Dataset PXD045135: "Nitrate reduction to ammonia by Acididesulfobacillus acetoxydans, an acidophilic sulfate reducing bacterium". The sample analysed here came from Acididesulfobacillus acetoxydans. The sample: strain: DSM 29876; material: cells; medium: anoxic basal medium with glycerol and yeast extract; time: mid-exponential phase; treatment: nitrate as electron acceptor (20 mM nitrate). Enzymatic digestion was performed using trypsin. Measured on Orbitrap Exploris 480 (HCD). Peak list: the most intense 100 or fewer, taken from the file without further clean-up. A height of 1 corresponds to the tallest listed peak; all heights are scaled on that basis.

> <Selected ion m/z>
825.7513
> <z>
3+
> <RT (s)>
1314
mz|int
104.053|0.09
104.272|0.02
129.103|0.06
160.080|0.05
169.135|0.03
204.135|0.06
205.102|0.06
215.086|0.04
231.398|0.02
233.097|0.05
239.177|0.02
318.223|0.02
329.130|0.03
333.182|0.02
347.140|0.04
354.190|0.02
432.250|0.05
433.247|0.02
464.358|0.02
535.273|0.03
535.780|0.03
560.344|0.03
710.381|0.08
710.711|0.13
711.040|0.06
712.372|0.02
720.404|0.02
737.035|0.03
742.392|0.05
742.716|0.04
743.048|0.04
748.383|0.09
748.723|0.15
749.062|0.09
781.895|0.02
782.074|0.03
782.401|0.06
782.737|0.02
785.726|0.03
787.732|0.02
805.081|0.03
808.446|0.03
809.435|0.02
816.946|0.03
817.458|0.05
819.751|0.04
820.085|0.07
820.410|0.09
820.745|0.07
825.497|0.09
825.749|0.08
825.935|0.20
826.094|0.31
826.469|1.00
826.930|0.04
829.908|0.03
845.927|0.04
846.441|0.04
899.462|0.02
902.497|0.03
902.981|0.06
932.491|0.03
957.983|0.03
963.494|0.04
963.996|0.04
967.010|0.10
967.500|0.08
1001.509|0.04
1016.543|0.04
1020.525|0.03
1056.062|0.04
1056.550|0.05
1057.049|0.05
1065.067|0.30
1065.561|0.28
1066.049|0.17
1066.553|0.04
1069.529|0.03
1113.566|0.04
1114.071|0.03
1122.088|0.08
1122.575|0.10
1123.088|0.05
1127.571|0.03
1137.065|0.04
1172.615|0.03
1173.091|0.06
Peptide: MTNPVELKYSKDHDWAKVEGK (confidence 0.99)
Calculated mass: 2474.2264 Da
Matched intensity: 39%
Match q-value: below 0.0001
Measured neutral mass: 2474.232 Da
Order not fixed by the main ion series: Y9-D12, W15-A16, G20-K21
Peak assignments: y(18)^2 1065.067 | y(18)^2 M+1 1065.561 | y(18)^3 M+1 710.711 | y(16)^2 967.010 | immonium M 104.053 | y(18)^3 710.381 | y(19)^2 1122.088 | prec-17^3 820.085 | y(20)^3 M+1 782.401 | a(2) 205.102 | y(2) 204.135 | y(18)^3 M+2 711.040 | y(1)-18 129.103 | b(2) 233.097 | y(7) 817.458 | y(18)-17^2 1056.550 | y(4) 432.250 | y(18)-17^2 M+1 1057.049 | b(2)-18 215.086 | prec-18^3 819.751 | b(3) 347.140 | y(19)-17^2 1113.566 | y(14)^2 845.927 | y(17)^2 1016.543 | y(18)-18^2 1056.062 | y(15)^2 902.497 | b(3)-18 329.130 | y(19)-17^2 M+1 1114.071 | y(5) 560.344 | y(9)^2 535.273 | b(14)^2 829.908 | y(8) 932.491 | y(9) 1069.529 | y(20)^3 782.074 | y(16)-18^2 957.983 | b(19)-18^2 1127.571 | y(20)^2 1172.615 | y(13)^2 781.895 | y(3) 333.182 | y(20)^3 M+2 782.737